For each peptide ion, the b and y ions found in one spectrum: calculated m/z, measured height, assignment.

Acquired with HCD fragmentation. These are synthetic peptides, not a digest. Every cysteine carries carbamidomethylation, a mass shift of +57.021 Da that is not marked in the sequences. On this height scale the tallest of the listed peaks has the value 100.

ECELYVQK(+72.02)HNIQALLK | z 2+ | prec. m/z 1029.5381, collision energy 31
147.113 55 y1
260.197 74 y2
373.281 33 y3
444.318 59 y4
568.843 3 y9(2+)
572.377 30 y5
632.872 10 y10(2+)
682.406 100 y11(2+)
685.461 12 y6
763.938 28 y12(2+)
799.504 25 y7
820.480 22 y13(2+)
843.401 2 b13(2+)
885.001 11 y14(2+)
899.943 2 b14(2+)
922.398 1 b7
936.562 72 y8
1136.679 45 y9
1264.737 45 y10
1363.806 48 y11
1486.699 1 b11
1526.869 31 y12
1639.953 6 y13

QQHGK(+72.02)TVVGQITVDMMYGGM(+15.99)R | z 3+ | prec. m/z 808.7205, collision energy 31
175.119 29 y1
257.124 16 b2
326.164 2 b5(2+)
376.688 11 b6(2+)
379.176 10 y3
394.183 12 b3
426.222 43 b7(2+)
431.174 10 y7(2+)
436.197 62 y4
475.756 21 b8(2+)
504.267 21 b9(2+)
568.296 20 b10(2+)
588.746 5 y10(2+)
599.261 51 y5
624.838 17 b11(2+)
651.321 7 b5
675.362 13 b12(2+)
724.896 10 b13(2+)
730.301 45 y6
752.369 25 b6
782.410 13 b14(2+)
851.437 52 b7
861.342 19 y7
887.420 7 y16(2+)
950.505 53 b8
976.369 100 y8
994.982 7 b17(2+)
1007.527 24 b9
1075.437 19 y9
1135.585 26 b10
1148.548 3 y20(2+)
1176.485 40 y10
1248.670 9 b11
1289.569 16 y11
1417.627 8 y12
1474.649 3 y13

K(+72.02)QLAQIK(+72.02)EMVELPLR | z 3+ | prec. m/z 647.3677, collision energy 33
175.119 19 y1
193.132 3 y3(2+)
288.203 2 y2
321.184 1 b5(2+)
329.182 30 b2
363.729 1 y6(2+)
385.256 43 y3
442.266 34 b3
477.785 15 b7(2+)
498.340 55 y4
513.303 28 b4
542.306 6 b8(2+)
593.829 2 y9(2+)
627.382 94 y5
641.362 35 b5
726.451 80 y6
754.446 50 b6
857.491 68 y7
883.492 2 b14(2+)
954.562 6 b7
986.534 100 y8
1083.604 15 b8
1186.650 20 y9
1214.645 4 b9
1299.734 2 y10

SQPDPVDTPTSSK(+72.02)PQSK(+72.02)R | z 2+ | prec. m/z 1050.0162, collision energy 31
175.119 14 y1
216.098 36 b2
375.235 1 y2
428.178 3 b4
462.267 5 y3
525.230 4 b5
590.326 1 y4
624.299 4 b6
630.333 1 y10(2+)
680.857 1 y11(2+)
687.378 40 y5
739.326 4 b7
836.431 52 y14(2+)
840.373 6 b8
887.495 7 y6
942.471 100 y16(2+)
974.527 5 y7
1006.500 24 y17(2+)
1038.474 1 b10
1061.559 6 y8
1162.606 4 y9
1212.538 1 b12
1259.659 55 y10
1360.707 17 y11
1475.734 15 y12
1574.802 1 y13
1671.855 7 y14
1786.882 1 y15
1883.935 5 y16

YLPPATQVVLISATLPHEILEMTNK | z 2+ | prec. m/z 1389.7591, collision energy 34
261.156 19 y2
277.155 28 b2
362.203 20 y3
622.286 21 y5
735.371 28 y6
1211.609 100 y10
1583.810 54 y14
1696.894 29 y15
1809.978 25 y16

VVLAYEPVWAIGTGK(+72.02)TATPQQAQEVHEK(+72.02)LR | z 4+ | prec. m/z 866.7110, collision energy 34
175.119 59 y1
199.144 100 b2
288.203 14 y2
312.228 38 b3
377.714 8 y5(2+)
383.265 17 b4
488.319 15 y3
617.362 10 y4
754.421 30 y5
767.902 33 y12(2+)
818.426 9 y13(2+)
853.489 13 y6
865.117 19 y22(3+)
930.491 61 y24(3+)
973.505 43 y25(3+)
982.532 17 y7
1083.561 21 y18(2+)
1110.590 20 y8
1112.072 85 y19(2+)
1168.614 53 y20(2+)
1177.623 31 b22(2+)
1181.627 24 y9
1204.132 55 y21(2+)
1297.172 58 y22(2+)
1309.686 14 y10
1346.706 11 y23(2+)
1395.233 49 y24(2+)
1534.797 43 y12
1635.845 11 y13

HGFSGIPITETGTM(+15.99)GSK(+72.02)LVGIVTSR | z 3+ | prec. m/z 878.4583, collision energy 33
175.119 19 y1
195.088 10 b2
262.151 8 y2
300.150 2 b6(2+)
342.156 5 b3
348.677 4 b7(2+)
363.199 22 y3
405.219 2 b8(2+)
455.743 3 b9(2+)
462.267 41 y4
486.210 8 b5
575.351 7 y5
599.294 100 b6
599.299 100 b12(2+)
632.373 73 y6
696.346 4 b7
731.441 48 y7
809.430 24 b8
844.525 35 y8
910.478 5 b9
1039.521 12 b10
1044.641 15 y9
1086.554 2 b21(2+)
1131.673 7 y10
1140.568 11 b11
1188.695 34 y11
1197.590 5 b12
1298.638 3 b13
1335.730 5 y12
1436.778 3 y13
1445.673 3 b14
1493.799 4 y14
1589.726 5 b16
1594.847 3 y15

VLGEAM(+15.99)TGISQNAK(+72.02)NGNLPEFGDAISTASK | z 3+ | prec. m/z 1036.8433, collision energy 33
147.113 4 y1
213.160 6 b2
234.145 7 y2
270.181 4 b3
305.182 5 y3
399.224 4 b4
406.230 6 y4
470.261 1 b5
493.262 26 y5
606.346 7 y6
611.801 17 y12(2+)
617.296 2 b6
668.343 2 y13(2+)
677.383 13 y7
718.344 3 b7
775.365 6 b8
792.410 4 y8
830.404 1 b16(2+)
849.431 18 y9
888.450 12 b9
943.967 1 b18(2+)
975.482 2 b10
992.494 1 b19(2+)
996.500 24 y10
1103.540 2 b11
1125.542 8 y11
1217.583 3 b12
1222.595 100 y12
1288.620 7 b13
1335.679 8 y13
1449.722 3 y14
1488.736 3 b14
1506.743 6 y15
1620.786 4 y16

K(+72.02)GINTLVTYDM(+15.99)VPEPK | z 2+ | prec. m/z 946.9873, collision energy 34
147.113 11 y1
244.166 77 y2
258.145 60 b2
371.229 69 b3
373.208 5 y3
470.261 100 y4
485.272 18 b4
569.329 8 y5
586.320 7 b5
716.365 12 y6
831.392 10 y7
994.455 14 y8
1095.503 55 y9
1194.571 34 y10
1307.655 16 y11
1408.703 12 y12
1522.746 11 y13
1635.830 3 y14